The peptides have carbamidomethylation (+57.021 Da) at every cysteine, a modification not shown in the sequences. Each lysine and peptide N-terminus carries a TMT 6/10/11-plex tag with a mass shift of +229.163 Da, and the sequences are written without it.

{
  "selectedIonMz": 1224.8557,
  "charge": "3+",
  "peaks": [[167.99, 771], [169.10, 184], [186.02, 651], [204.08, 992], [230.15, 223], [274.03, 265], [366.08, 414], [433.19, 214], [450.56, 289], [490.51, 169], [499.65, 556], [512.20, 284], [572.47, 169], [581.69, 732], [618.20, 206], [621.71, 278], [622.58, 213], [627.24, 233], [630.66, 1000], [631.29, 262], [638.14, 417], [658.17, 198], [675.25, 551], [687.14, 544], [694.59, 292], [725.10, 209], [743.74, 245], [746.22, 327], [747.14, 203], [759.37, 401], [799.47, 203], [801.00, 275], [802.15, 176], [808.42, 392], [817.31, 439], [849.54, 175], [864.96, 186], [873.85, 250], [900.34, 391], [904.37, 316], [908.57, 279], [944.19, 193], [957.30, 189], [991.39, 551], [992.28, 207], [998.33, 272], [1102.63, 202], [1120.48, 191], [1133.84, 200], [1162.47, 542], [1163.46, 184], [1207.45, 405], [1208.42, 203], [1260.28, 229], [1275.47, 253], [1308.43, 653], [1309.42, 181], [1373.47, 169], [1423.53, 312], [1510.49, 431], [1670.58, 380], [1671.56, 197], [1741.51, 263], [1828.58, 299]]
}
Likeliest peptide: RGS[Phospho]DASDFDLLETQSACSDTSESSAAGGQGNSR
Probability correct: 75%
Next best: RGSDAS[Phospho]DFDLLETQSACSDTSESSAAGGQGNSR (confidence 25%)
Too few site-determining ions to place the modification firmly.
Protein match: Microtubule-actin cross-linking factor 1, isoforms 6/7 (MACF1, O94854)
Identified fragments (best match):
433.19 y4
618.20 y6 +GQ
675.25 y7 +G
746.22 y8 +A
817.31 y9 +A
904.37 y10 +S
991.39 y11 +S
1120.48 y12 +E
1207.45 y13 +S
1308.43 y14 +T
1423.53 y15 +D
1510.49 y16 +S
1670.58 y17 +C
1741.51 y18 +A
1828.58 y19 +S
725.10 b4
998.33 b7 +ASD
499.65 b7++
630.66 b9++ +FD
1373.47 b10 +L
687.14 b10++
743.74 b11++ +L
808.42 b12++ +E
658.17 y7-NH3
512.20 b3-H3PO4
627.24 b4-H3PO4
900.34 b7-H3PO4
450.56 b7-H3PO4++
1162.47 b9-H3PO4
581.69 b9-H3PO4++
1275.47 b10-H3PO4
638.14 b10-H3PO4++
759.37 b12-H3PO4++
873.85 b14-H3PO4++
1133.84 b19-H3PO4++
747.14 y8 13C
992.28 y11 13C
1163.46 b9-H3PO4 13C
1208.42 y13 13C
1309.42 y14 13C
1671.56 y17 13C

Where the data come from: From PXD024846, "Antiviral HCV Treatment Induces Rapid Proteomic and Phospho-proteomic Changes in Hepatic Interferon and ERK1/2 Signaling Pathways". Material from Homo sapiens was analysed. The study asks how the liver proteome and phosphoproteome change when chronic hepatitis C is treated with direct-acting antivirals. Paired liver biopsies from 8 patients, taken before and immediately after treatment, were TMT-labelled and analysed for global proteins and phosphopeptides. The spectra were recorded on Orbitrap Fusion. Fragment masses are of low resolution, good to about 0.5 m/z.